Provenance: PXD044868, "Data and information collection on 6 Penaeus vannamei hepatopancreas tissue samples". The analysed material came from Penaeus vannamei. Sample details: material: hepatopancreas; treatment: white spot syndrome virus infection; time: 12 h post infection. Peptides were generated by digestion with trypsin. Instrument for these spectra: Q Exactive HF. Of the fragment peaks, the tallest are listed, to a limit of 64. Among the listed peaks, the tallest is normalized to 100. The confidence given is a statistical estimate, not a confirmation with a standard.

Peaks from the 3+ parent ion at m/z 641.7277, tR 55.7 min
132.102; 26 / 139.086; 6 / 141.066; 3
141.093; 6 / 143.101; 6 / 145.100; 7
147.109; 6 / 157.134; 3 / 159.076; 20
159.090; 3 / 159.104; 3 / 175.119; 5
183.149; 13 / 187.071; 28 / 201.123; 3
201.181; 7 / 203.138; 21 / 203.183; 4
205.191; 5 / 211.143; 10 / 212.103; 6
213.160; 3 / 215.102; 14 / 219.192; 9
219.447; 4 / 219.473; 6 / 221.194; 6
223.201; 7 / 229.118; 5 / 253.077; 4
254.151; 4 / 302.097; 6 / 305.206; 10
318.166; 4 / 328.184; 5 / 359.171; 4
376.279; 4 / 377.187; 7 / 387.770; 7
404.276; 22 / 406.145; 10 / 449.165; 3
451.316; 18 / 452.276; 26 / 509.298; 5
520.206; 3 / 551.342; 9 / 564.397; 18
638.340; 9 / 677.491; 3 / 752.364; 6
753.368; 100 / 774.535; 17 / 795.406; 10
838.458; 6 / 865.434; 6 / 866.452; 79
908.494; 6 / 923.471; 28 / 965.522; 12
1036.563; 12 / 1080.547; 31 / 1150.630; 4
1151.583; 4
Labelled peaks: y1 at 451.32, y2 at 564.40, y3 at 677.49, y4 at 774.54, y4^2+ at 387.77, b1 at 404.28, b2 at 551.34, b5 at 923.47, b6 at 1036.56, a1 at 376.28
What it could be:
  (itraq8)-VFQEDILPLLK(itraq8) [very high, 99%]
Mods: an iTRAQ 8-plex tag on the N-terminus and an iTRAQ 8-plex tag on K11
Molecular formula: C77[13C]14H151N19[15N]2O23
Explained intensity: 18%
Bond coverage: 8 of 10
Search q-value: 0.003
Protein: Xanthine dehydrogenase (C7M84_013571, A0A3R7NW33)
Protein's organism: Penaeus vannamei
Termini: one end was not made by the enzyme
Residues whose order the peaks leave open: Q3-D5